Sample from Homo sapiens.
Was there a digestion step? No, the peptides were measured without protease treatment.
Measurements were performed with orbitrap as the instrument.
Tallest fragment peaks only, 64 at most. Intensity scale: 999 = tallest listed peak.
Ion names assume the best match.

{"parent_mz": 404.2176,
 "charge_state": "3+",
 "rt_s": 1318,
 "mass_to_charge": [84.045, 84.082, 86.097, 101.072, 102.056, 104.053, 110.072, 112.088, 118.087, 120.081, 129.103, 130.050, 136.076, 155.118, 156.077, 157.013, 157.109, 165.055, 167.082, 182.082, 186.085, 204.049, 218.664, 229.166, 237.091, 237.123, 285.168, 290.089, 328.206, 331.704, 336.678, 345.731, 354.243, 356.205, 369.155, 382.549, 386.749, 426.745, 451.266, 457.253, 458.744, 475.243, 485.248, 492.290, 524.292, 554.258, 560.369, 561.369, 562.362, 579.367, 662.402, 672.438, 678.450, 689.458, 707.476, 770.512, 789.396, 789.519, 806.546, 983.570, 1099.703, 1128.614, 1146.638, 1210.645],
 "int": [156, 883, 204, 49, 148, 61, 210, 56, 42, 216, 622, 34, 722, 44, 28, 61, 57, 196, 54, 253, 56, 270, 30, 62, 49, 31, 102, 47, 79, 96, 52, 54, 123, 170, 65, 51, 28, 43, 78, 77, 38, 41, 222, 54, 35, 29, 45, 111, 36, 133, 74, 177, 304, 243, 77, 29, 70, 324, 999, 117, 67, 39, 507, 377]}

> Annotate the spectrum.
y(1) +Y	182.082
y(3) +RL	451.266
y(4) +K	579.367
b(2) +RQ	285.168
b(3) +A	356.205
b(4) +E	485.248
b(7)^2 +M(+15.99)KR	458.744
y(5)-64	662.402
a(4)	457.253
prec	1210.645
immonium E-18	84.045
immonium K-17	84.082
immonium L/I	86.097
immonium Q	101.072
immonium E	102.056
immonium M	104.053
immonium R-17	112.088
immonium Y	136.076

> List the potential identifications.
RQAEM(+15.99)KRLY
Confidence: secure, 99%
Lower-ranked matches: -

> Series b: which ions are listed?
b2, b3, b4 and b7.

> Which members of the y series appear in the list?
y1, y3 and y4.